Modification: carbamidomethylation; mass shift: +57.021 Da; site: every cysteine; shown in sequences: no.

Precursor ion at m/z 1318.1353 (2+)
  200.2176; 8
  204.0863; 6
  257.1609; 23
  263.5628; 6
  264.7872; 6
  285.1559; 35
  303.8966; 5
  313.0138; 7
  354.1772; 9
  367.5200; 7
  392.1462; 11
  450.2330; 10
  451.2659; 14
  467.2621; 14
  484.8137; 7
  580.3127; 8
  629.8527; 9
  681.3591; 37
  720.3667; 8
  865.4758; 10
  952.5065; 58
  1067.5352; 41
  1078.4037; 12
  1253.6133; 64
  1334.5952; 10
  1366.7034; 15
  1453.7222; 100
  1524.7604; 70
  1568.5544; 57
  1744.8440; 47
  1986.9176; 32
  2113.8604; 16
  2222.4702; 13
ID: GNIYSINEGYASLWDSAITEYIR
ID confidence: secure, 99%
Mods: none; Error: -1.6 ppm; Matched intensity: 67%; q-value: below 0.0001; Neutral mass: 2634.256 Da; Order not fixed by the main ion series: G1-I3, Y4-E8, G9-Y10, A17-I18, Y21-R23
Labelled peaks: y3 (451.2659), y4 (580.3127), y5 (681.3591), y7 (865.4758), y8 (952.5065), y9 (1067.5352), y10 (1253.6133), y11 (1366.7034), y12 (1453.7222), y13 (1524.7604), y15 (1744.8440), b3 (285.1559), a3 (257.1609)

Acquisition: The sample material stems from Schistosoma mansoni. Sample conditions: material: esophageal fragment; time: adult, 45 days after mouse infection. The digest was prepared with trypsin.